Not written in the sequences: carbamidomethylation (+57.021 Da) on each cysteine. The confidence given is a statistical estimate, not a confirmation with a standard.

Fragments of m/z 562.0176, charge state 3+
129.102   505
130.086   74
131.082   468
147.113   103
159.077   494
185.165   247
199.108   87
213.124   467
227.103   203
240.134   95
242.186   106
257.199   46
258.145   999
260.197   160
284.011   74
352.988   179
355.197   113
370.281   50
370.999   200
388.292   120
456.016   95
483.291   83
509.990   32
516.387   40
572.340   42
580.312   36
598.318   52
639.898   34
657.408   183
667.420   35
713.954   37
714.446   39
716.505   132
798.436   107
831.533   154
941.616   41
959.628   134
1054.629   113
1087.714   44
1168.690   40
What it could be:
- SAVIPEKKDTVKKLK	99%
Modified residues: none
Elemental formula: C76H138N20O22
Error: +0.9 ppm
Share of listed intensity explained: 72%
Backbone bonds with an ion: 11 of 14
Source protein: STAM-binding protein (STAMBP, O95630)
Residues: 82-96
Species: Homo sapiens
Interpreted peaks: y1 147.113; y2 260.197; y3 388.292; y4 516.387; y6 716.505; y7 831.533; y8 959.628; y9 1087.714; y11^2 657.408; y12^2 713.954; b2 159.077; b3 258.145; y1-18 129.102; y1-17 130.086; y2-18 242.186; y3-18 370.281; y8-18 941.616; b3-18 240.134; a2 131.082; int(PE-28) 199.108; int(PE) 227.103; int(KK) 257.199; int(PEK) 355.197; int(PEKK) 483.291; int(PEKKD) 598.318

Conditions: Sample source (organism): Homo sapiens. The proteins had been digested by trypsin. The fragments were produced by HCD.